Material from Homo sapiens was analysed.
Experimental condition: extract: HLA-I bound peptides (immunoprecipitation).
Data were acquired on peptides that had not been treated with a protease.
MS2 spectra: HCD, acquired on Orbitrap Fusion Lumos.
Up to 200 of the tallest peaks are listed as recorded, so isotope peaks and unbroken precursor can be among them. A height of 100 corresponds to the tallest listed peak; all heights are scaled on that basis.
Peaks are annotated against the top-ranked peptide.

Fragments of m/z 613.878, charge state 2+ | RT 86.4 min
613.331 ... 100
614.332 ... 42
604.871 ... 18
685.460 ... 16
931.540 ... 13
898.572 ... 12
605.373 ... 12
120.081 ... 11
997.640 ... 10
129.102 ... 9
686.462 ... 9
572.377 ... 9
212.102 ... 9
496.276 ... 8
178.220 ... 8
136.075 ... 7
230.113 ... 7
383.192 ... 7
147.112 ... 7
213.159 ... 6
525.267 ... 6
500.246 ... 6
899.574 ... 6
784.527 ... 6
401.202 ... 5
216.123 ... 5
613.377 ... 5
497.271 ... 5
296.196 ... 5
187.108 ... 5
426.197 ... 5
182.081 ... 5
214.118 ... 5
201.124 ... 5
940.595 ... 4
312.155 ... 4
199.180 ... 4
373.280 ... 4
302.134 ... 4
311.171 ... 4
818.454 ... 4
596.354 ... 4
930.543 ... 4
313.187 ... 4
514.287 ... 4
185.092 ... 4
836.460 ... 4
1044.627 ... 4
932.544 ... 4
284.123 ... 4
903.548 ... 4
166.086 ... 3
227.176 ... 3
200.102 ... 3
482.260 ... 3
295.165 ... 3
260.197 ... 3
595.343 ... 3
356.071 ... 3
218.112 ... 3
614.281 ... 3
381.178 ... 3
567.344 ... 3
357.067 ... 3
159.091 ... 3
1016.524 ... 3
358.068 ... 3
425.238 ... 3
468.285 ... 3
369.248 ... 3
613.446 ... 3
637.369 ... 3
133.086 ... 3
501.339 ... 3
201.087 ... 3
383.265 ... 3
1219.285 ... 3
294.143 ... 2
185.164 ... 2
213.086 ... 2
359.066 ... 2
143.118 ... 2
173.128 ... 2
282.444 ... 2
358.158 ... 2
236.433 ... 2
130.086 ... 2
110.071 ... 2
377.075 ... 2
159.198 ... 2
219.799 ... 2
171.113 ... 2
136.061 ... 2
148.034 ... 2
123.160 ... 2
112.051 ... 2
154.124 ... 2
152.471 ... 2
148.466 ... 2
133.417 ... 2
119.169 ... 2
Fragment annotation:
147.112 y1
260.197 y2
373.280 y3
501.339 y4
572.377 y5
685.460 y6
784.527 y7
898.572 y8
997.640 y9
230.113 b2
129.102 y1-H2O
130.086 y1-NH3
212.102 b2-H2O
213.086 b2-NH3
311.171 b3-H2O
312.155 b3-NH3
426.197 b4-NH3
525.267 b5-NH3
637.369 b6-H2O
836.460 b8-H2O
604.871 parent-H2O²⁺
313.187 int VNV
605.373 parent-H2O²⁺ 13C
686.462 y6 13C
899.574 y8 13C
Candidate: QTVNVLAQILK
Match confidence: 99%
Molecular formula: C55H99N15O16